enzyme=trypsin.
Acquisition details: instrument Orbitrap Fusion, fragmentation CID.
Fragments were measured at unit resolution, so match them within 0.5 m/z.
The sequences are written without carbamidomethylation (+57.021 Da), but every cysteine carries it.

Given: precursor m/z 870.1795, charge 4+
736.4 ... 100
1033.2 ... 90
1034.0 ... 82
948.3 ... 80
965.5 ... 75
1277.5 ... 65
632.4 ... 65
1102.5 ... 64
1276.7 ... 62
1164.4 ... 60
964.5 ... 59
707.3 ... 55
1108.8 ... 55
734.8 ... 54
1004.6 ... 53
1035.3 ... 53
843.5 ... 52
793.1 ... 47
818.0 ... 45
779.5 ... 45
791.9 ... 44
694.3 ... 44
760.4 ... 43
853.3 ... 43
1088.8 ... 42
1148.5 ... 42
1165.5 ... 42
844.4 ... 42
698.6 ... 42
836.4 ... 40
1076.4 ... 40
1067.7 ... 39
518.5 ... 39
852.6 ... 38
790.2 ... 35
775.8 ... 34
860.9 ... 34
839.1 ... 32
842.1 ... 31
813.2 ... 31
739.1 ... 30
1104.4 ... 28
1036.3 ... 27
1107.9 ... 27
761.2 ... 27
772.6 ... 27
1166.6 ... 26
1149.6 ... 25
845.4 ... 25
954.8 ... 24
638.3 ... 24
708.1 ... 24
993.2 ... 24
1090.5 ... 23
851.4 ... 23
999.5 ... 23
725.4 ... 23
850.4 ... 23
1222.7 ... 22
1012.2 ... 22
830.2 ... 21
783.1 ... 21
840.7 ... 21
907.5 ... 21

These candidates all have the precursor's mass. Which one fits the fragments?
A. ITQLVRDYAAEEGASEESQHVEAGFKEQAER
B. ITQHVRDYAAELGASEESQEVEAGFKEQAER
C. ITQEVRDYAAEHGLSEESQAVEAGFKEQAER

(C)
In terms of matched b and y ions, the counts are 13 for A, 15 for B and 20 for C.

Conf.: confident, 99%
Matched peaks: 1033.2 -> y19^2, 948.3 -> y17^2, 632.4 -> y5, 1276.7 -> b11, 1164.4 -> y10, 964.5 -> y8, 707.3 -> b12^2, 1004.6 -> y18^2, 1035.3 -> y9 or b28^3, 760.4 -> y6, 1088.8 -> y29^3, 1165.5 -> y10 13C, 1076.4 -> b9, 1107.9 -> b20^2, 761.2 -> y6 13C, 999.5 -> b18-H2O^2, 907.5 -> y7